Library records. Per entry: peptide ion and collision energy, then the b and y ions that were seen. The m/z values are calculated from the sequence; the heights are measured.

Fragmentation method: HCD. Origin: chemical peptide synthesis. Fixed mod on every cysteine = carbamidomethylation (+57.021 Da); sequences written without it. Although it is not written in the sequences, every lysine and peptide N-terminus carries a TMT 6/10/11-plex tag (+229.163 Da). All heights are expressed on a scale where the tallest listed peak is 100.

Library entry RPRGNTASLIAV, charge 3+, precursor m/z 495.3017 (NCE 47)
118.0863	76	y1
189.1234	52	y2
320.2162	7	b3^2+
348.7270	6	b4^2+
386.2713	16	b1
405.7484	6	b5^2+
456.2723	19	b6^2+
491.7908	39	b7^2+
535.3068	100	b8^2+
591.8489	27	b9^2+
648.3909	3	b10^2+
982.5744	4	b7
1069.6064	6	b8
1182.6904	1	b9

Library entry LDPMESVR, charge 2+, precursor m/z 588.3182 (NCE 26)
175.1190	15	y1
343.2543	7	b1
361.2194	12	y3
458.2812	93	b2
686.3745	4	b4
718.3552	100	y6
815.4171	14	b5
833.3822	8	y7
902.4491	6	b6
1001.5175	6	b7

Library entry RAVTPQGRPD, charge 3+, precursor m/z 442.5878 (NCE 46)
193.6393	74	b1^2+
229.1579	19	b2^2+
231.0975	100	y2
278.6920	8	b3^2+
329.2159	23	b4^2+
386.2713	22	b1
441.7716	8	b6^2+
444.2201	42	y4
457.3084	10	b2
470.2823	12	b7^2+
556.3768	11	b3
572.2787	30	y5
657.4245	8	b4
669.3315	59	y6
770.3792	7	y7
869.4476	5	y8
939.5573	6	b7

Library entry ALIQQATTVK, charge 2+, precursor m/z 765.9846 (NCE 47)
301.2073	100	b1
376.2757	30	y1
414.2914	79	b2
475.3441	10	y2
527.3754	27	b3
576.3918	7	y3
655.4340	14	b4
677.4395	5	y4
748.4766	4	y5
783.4926	7	b5
854.5297	3	b6
876.5352	2	y6

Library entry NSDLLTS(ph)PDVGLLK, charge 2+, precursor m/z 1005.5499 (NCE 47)
344.2131	19	b1
376.2757	36	y1
431.2452	9	b2
489.3598	12	y2
546.2721	100	b3
602.4438	3	y3
659.3562	27	b4
659.4653	8	y4
758.5338	8	y5
772.4402	13	b5
873.4879	3	b6
970.6135	4	y7

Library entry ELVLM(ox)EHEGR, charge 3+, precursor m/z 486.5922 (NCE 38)
175.1190	9	y1
232.1404	29	y2
249.6246	31	y4^2+
314.1459	3	y5^2+
359.2128	32	b1
361.1830	36	y3
387.6636	5	y6^2+
444.2056	3	y7^2+
472.2969	92	b2
498.2419	45	y4
571.3653	100	b3
627.2845	27	y5
684.4493	33	b4
774.3199	6	y6
831.4847	2	b5
887.4040	2	y7
960.5273	1	b6

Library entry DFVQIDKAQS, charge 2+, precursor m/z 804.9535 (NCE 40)
345.1971	100	b1
492.2656	17	b2
591.3340	9	b3
652.8843	5	b7^2+
662.4034	22	y4
688.4030	3	b8^2+
719.3926	13	b4
752.4322	2	b9^2+
777.4304	9	y5
832.4766	4	b5
890.5145	5	y6
947.5035	13	b6
1018.5731	3	y7
1117.6415	2	y8
1264.7098	11	y9

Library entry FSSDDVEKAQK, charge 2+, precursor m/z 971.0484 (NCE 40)
376.2757	50	y1
377.2386	38	b1
464.2707	21	b2
504.3343	32	y2
531.3396	5	y5^2+
551.3027	7	b3
575.3714	46	y3
580.8738	15	y6^2+
638.3873	13	y7^2+
666.3297	52	b4
683.8664	8	b8^2+
719.3849	7	b9^2+
781.3566	100	b5
782.9328	3	y10^2+
783.4142	7	b10^2+
880.4250	19	b6
932.6293	32	y4
1009.4676	33	b7
1160.7404	29	y6
1275.7672	17	y7
1366.7255	21	b8
1437.7626	9	b9
1477.8263	5	y9
1564.8583	11	y10
1565.8212	12	b10

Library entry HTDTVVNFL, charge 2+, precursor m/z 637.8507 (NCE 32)
132.1019	3	y1
279.1703	42	y2
342.6794	48	b4^2+
367.2291	7	b1
392.2136	81	b5^2+
393.2133	8	y3
441.7478	51	b6^2+
468.2768	4	b2
492.2816	2	y4
498.7692	60	b7^2+
572.3034	33	b8^2+
583.3038	20	b3
684.3514	45	b4
783.4199	100	b5
882.4882	61	b6
996.5312	53	b7
1143.5996	2	b8

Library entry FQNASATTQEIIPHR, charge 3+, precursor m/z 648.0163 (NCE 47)
175.1190	91	y1
205.1190	3	y3^2+
312.1779	15	y2
377.2386	66	b1
409.2306	100	y3
505.2972	84	b2
522.3147	32	y4
619.3401	100	b3
635.3987	26	y5
690.3773	47	b4
764.4413	17	y6
777.4092	47	b5
848.4464	17	b6
892.4999	8	y7
949.4941	6	b7
993.5476	5	y8
1094.5953	2	y9

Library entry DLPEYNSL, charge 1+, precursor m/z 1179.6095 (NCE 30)
219.1339	1	y2
345.1971	77	b1
458.2812	100	b2
496.2402	2	y4
555.3340	9	b3
684.3766	34	b4
722.3356	17	y6
835.4196	4	y7
847.4399	14	b5
961.4828	9	b6
1048.5149	3	b7

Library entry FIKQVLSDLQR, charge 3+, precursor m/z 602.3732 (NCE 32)
175.1190	31	y1
303.1775	2	y2
377.2386	9	b1
416.2616	71	y3
424.2939	10	b3^2+
488.3232	20	b4^2+
490.3227	5	b2
531.2885	2	y4
537.8574	32	b5^2+
594.3995	21	b6^2+
618.3206	7	y5
637.9155	8	b7^2+
658.3984	9	y9^2+
695.4290	100	b8^2+
714.9404	10	y10^2+
731.4046	9	y6
751.9709	13	b9^2+
816.0002	15	b10^2+
830.4730	3	y7
958.5316	2	y8

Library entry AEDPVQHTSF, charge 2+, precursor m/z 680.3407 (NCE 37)
166.0863	2	y1
253.1183	2	y2
301.2073	5	b1
430.2499	9	b2
491.2249	6	y4
503.7614	6	b7^2+
545.2769	100	b3
554.2852	4	b8^2+
597.8013	2	b9^2+
642.3297	24	b4
741.3980	42	b5
815.4046	2	y7
869.4566	60	b6

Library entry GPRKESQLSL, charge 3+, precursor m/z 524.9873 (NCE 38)
132.1019	65	y1
219.1339	100	y2
270.6764	6	b3^2+
287.1917	18	b1
513.8267	18	b5^2+
557.3427	29	b6^2+
621.3719	76	b7^2+
643.8851	18	y9^2+
677.9140	35	b8^2+
721.4300	18	b9^2+